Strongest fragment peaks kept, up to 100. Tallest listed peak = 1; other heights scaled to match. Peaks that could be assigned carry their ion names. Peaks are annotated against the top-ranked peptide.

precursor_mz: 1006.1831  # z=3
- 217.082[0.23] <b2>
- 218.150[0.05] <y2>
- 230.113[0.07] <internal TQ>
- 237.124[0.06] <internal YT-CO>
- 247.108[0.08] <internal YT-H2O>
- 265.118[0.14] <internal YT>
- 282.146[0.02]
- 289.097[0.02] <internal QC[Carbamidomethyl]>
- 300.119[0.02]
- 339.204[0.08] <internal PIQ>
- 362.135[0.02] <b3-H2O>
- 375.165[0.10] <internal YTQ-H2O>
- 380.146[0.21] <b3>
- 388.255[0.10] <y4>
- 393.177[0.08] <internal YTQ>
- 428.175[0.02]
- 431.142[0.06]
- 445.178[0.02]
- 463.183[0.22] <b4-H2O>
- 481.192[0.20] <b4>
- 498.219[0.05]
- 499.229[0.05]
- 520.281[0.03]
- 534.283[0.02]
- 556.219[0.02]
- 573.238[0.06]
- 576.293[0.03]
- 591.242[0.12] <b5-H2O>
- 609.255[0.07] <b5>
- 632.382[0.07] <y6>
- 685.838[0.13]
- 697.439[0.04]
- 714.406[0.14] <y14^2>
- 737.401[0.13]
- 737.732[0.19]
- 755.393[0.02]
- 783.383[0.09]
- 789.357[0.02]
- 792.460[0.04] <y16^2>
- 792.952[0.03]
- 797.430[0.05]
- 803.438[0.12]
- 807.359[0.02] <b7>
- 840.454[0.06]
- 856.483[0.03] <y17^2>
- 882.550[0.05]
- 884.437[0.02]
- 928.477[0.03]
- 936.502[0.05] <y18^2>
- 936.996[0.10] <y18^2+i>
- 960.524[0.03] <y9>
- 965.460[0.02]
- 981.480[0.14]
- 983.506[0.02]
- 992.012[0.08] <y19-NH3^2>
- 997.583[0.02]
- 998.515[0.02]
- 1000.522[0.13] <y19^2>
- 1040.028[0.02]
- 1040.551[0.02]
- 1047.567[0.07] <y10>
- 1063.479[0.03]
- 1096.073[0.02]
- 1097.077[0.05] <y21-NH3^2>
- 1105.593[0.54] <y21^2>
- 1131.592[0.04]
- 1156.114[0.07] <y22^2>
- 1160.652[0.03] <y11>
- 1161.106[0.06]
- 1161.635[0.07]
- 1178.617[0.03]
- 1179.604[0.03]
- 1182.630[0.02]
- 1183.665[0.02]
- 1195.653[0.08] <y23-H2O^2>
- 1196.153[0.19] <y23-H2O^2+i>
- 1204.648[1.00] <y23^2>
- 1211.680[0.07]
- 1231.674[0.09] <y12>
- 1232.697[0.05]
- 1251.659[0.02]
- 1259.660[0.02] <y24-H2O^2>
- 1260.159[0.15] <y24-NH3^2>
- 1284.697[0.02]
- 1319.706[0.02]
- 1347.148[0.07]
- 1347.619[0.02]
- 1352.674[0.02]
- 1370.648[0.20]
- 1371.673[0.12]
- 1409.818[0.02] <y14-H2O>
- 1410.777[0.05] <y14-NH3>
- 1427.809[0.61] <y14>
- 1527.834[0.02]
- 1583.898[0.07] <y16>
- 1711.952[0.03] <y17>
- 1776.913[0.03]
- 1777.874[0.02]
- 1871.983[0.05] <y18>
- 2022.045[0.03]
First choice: SEYTQPTPIQC[Carbamidomethyl]QGVPVALSGRDMIGIAK (0.99)
Matched intensity: 68%
Source protein: ATP-dependent RNA helicase DDX42 (DDX42, Q86XP3)
Position in protein: 271-298
Protein's organism: Homo sapiens
Observed mass: 3015.527 Da
Stretches of unproven order: S1-E2, P8-I9, G13-V14, P15-V16, G20-D22, M23-I24, G25-I26, A27-K28

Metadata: The specimen is from Homo sapiens. Recorded for this sample: strain: U2OS; treatment: hydroxyurea; time: 2 h; extract: His10-SUMO-2 conjugate purification (denaturing). For digestion, trypsin was used. How were the ions fragmented? By HCD.